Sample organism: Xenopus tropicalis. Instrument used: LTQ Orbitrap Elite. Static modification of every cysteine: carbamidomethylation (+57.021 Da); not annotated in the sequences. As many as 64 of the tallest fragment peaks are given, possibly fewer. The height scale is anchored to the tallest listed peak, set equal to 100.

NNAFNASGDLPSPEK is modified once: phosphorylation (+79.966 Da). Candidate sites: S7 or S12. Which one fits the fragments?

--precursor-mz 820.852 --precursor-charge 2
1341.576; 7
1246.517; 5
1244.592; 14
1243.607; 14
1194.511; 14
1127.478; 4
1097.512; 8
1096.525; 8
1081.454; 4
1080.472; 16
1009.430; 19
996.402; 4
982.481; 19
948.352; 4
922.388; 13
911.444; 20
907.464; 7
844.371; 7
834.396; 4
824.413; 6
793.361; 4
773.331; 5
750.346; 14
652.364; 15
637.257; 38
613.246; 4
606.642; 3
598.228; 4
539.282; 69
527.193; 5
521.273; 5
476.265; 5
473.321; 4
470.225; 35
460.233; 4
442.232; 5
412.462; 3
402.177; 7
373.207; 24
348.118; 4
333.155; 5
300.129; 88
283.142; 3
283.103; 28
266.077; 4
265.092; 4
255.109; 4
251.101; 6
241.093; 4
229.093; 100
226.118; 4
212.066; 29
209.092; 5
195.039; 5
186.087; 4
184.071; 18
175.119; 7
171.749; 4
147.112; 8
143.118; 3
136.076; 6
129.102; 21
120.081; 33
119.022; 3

Site assignment: S12 (NNAFNASGDLPS(+79.97)PEK). Evidence: y5 at 637.257, y6 at 750.346 and y8 at 922.388. Fits S12. Does not fit S7.

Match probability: 99%
Explained peaks: 229.09 [b2], 300.13 [b3], 539.28 [y5-H3PO4], 637.26 [y5], 120.08 [Imm-F], 212.07 [b2-NH3], 283.10 [b3-NH3], 373.21 [y3], 129.10 [y1-H2O], 911.44 [y9-H3PO4], 1009.43 [y9], 982.48 [y10-H3PO4], 1080.47 [y10], 652.36 [y6-H3PO4], 1243.61 [y12-H3PO4], 1244.59 [y12-H3PO4 isotope], 750.35 [y6], 1194.51 [y11], 922.39 [y8], 1096.53 [y11-H3PO4], 1097.51 [y11-H3PO4 isotope], 147.11 [y1], 1341.58 [y12], 824.41 [y8-H3PO4], 442.23 [y4-H3PO4], 333.16 [int NAF], 186.09 [int NA]